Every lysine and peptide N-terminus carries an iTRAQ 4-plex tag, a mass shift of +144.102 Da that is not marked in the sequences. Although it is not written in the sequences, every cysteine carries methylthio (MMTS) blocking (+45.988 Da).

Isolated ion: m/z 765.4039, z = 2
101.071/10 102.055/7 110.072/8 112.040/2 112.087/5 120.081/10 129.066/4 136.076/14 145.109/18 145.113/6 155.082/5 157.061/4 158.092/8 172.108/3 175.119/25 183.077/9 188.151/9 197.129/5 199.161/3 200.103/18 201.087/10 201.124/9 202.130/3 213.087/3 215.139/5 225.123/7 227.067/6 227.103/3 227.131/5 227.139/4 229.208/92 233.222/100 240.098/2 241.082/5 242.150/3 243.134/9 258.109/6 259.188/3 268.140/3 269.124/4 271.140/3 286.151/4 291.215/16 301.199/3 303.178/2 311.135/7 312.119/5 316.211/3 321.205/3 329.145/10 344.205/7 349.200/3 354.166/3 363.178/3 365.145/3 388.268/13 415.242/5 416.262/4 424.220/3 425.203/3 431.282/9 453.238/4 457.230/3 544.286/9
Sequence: AQAELEAQELQR (90%)
PTMs: only the fixed ones | Molecular formula: C61[13C]3H108N19[15N]O23 | Calculated mass: 1528.7967 Da | Precursor mass error: -2.3 ppm | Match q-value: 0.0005 | Protein match: Plectin (Plec, Q9QXS1) | Position in protein: 1529-1540 | Organism: Mus musculus
Identified fragments:
- y1, 175.119
- intact tag, 145.109
- Imm-Q, 101.071
- b4, 544.286
- a1, 188.151
- y1-NH3, 158.092
- Imm-E, 102.055
- b2, 344.205
- b3, 415.242
- Imm-R-NH3, 112.087
- y2-NH3, 286.151
- y3, 416.262
- a2, 316.211
- y2, 303.178

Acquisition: Derived from Mus musculus. An enhancer in the IGF2 locus found hypomethylated in neurons of people with major psychosis was deleted in mice to test its role in dopamine function. Striatal synaptosomes from wild-type and Igf2 enhancer knockout mice (two pools of three mice per genotype) were compared by iTRAQ 4-plex quantitative proteomics. Recorded for this sample: strain: 129S1 background; material: striatal synaptosomes; itraq channels: wild type and Igf2 enhancer knockout striatum pools. Enzymatic digestion was performed using trypsin. These spectra were measured on Q Exactive.